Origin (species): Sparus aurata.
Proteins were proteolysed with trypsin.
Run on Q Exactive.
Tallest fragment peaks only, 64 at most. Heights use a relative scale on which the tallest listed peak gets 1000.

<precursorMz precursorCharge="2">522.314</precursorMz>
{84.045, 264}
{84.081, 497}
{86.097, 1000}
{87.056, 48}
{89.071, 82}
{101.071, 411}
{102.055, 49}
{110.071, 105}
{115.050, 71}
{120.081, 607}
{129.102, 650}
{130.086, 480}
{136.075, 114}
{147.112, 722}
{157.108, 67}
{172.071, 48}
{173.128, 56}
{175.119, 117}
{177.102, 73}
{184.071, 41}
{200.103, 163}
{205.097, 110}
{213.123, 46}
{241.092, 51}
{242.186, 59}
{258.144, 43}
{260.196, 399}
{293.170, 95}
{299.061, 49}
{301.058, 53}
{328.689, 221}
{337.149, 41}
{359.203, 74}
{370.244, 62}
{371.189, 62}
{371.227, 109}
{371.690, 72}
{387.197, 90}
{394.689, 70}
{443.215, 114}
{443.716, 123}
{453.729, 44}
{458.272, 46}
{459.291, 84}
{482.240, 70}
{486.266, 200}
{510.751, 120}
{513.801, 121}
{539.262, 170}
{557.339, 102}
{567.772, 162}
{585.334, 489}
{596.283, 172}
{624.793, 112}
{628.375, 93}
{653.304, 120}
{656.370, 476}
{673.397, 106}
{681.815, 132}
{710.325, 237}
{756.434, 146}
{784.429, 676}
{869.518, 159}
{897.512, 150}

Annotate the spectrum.
147.112 -> y1, 260.196 -> y2, 459.291 -> y4, 387.197 -> b3, 486.266 -> b4, 585.334 -> b5, 293.170 -> b5++, 656.370 -> b6, 328.689 -> b6++, 784.429 -> b7, 897.512 -> b8, 129.102 -> y1-H2O, 130.086 -> y1-NH3, 242.186 -> y2-H2O, 370.244 -> y3-H2O, 371.227 -> y3-NH3, 359.203 -> a3, 458.272 -> a4, 557.339 -> a5, 628.375 -> a6, 756.434 -> a7, 869.518 -> a8, 513.801 -> precursor-NH3++, 200.103 -> internal AQ, 84.045 -> E-H2O immonium, 84.081 -> K-NH3 immonium, 86.097 -> L/I immonium, 101.071 -> Q immonium, 102.055 -> E immonium

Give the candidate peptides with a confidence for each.
RTEVVAQLK
Reliability: confident
Close rivals: -

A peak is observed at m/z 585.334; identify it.
m/z 585.334 is assigned as b5, that is, the first 5 residues (RTEVV), charge 1+.